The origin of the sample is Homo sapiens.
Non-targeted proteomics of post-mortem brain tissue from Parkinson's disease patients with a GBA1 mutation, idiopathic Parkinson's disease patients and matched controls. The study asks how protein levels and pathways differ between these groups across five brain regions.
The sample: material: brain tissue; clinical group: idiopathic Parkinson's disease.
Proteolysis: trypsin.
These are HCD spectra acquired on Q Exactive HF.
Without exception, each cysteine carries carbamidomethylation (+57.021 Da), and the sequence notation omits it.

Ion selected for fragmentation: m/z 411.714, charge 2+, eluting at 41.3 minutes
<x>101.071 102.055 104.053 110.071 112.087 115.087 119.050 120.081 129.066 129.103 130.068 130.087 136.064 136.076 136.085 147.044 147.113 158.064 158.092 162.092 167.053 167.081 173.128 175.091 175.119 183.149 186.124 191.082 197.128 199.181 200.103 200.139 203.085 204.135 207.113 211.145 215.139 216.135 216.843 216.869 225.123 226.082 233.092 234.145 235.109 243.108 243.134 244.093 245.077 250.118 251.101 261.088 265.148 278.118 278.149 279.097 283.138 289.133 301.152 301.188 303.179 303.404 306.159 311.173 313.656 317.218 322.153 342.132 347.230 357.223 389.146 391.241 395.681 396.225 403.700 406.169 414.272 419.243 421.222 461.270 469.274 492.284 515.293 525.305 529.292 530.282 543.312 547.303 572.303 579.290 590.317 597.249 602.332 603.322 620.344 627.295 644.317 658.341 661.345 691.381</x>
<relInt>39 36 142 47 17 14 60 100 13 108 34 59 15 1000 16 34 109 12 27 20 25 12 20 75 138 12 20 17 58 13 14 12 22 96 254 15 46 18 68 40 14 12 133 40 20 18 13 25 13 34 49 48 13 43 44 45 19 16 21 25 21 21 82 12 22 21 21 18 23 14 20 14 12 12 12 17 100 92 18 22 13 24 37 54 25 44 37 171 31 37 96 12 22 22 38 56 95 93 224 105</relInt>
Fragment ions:
147.113 y1 +K
391.241 y3 +IM
492.284 y4 +T
620.344 y5 +Q
691.381 y6 +A
203.085 b2 +MA
129.103 y1-18
130.087 y1-17
602.332 y5-18
603.322 y5-17
175.091 a2
101.071 imm(Q)
104.053 imm(M)
Proposed sequence: MAQTIMK
Match probability: 0.90
Molecular formula: C34H63N9O10S2
Monoisotopic mass: 821.4139 Da
Share of listed intensity explained: 15%
Bond coverage: 5 of 6
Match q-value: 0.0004
Protein: V-type proton ATPase subunit D (ATP6V1D, Q9Y5K8)
Protein's organism: Homo sapiens
Precursor neutral mass: 821.413 Da
Order not fixed by the main ion series: I5-M6